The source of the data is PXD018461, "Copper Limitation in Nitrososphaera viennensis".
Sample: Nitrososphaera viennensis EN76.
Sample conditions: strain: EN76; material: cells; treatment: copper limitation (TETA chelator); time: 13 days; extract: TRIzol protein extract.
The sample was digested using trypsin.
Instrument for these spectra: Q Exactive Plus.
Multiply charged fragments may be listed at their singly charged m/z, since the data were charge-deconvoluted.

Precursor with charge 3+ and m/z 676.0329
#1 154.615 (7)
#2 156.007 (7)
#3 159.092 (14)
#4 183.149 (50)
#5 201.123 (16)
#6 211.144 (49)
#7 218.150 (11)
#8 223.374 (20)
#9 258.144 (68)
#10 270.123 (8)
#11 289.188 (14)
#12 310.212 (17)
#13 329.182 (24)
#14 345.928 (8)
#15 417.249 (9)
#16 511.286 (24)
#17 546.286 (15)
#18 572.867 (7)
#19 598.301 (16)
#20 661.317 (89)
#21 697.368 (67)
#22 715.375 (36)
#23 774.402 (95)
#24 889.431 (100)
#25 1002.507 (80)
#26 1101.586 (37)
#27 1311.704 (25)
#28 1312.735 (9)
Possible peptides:
1) SGLAWTVPIVLDLDEQAAK | 0.99
Mods: none
Formula: C92H148N22O29
Calculated monoisotopic mass: 2025.0783 Da
Precursor mass error: -0.7 ppm
Intensity explained: 90%
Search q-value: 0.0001
Source protein: Sulfate adenylyltransferase (sat, A0A060HJQ1)
Taxon: Nitrososphaera viennensis
Assigned peaks:
- 159.092: imm. W
- 183.149: internal-PI-CO
- 201.123: y(2)-NH3
- 211.144: internal-PI
- 218.150: y(2)
- 258.144: b(3)
- 289.188: y(3)
- 310.212: internal-VPI
- 329.182: b(4)
- 417.249: y(4)
- 546.286: y(5)
- 598.301: b(6)-H2O
- 661.317: y(6)
- 697.368: b(7)-H2O
- 715.375: b(7)
- 774.402: y(7)
- 889.431: y(8)
- 1002.507: y(9)
- 1101.586: y(10)
- 1311.704: y(12)